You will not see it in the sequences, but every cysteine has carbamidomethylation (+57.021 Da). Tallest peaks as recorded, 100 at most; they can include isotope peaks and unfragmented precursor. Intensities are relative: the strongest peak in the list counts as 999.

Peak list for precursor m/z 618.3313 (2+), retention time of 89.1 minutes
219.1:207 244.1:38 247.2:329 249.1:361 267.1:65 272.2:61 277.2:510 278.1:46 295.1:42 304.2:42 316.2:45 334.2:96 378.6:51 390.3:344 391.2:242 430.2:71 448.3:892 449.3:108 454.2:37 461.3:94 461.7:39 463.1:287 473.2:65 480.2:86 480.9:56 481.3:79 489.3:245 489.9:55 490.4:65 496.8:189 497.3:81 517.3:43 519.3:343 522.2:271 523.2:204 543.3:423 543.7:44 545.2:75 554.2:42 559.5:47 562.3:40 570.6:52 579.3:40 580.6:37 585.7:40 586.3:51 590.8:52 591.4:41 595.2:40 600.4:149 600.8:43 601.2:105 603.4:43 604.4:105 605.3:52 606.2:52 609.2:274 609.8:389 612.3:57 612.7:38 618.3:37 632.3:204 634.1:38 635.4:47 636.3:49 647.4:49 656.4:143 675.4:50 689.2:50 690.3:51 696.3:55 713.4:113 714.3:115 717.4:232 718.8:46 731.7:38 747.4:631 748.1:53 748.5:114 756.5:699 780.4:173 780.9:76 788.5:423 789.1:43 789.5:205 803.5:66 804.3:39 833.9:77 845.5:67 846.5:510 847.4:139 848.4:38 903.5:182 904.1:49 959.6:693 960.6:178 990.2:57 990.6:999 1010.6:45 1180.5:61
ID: LYLVDLAGSER (confident, 99%)
Monoisotopic mass: 1234.6558 Da
Explained intensity: 46%
Bond coverage: 8 of 10
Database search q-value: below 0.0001
Neutral mass: 1234.648 Da
Residues the ladder does not order: L1-Y2, E10-R11
Fragment ions:
a(2): 249.1
b(2): 277.2
y(2): 304.2
b(3): 390.3
y(3): 391.2
y(4)-H2O: 430.2
y(4): 448.3
y(4) iso1: 449.3
a(4): 461.3
y(9)++: 480.2
b(4): 489.3
y(5): 519.3
b(5)-H2O: 586.3
b(5): 604.4
b(5) iso1: 605.3
prec-H2O++: 609.2
y(6): 632.3
b(6): 717.4
y(7): 747.4
b(7): 788.5
b(8): 845.5
y(8): 846.5
y(8) iso1: 847.4
y(9): 959.6
y(9) iso1: 960.6

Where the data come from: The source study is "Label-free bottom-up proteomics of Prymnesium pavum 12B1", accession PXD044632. Source organism: Prymnesium parvum. Conditions of this sample: strain: 12B1; material: lyophilized cell pellet; extract: tryptic peptides (urea/SDS lysate). Protein digestion was performed with trypsin. Peptides were fragmented with CID and the spectra were recorded on Orbitrap Fusion. Fragment masses are of low resolution, good to about 0.5 m/z.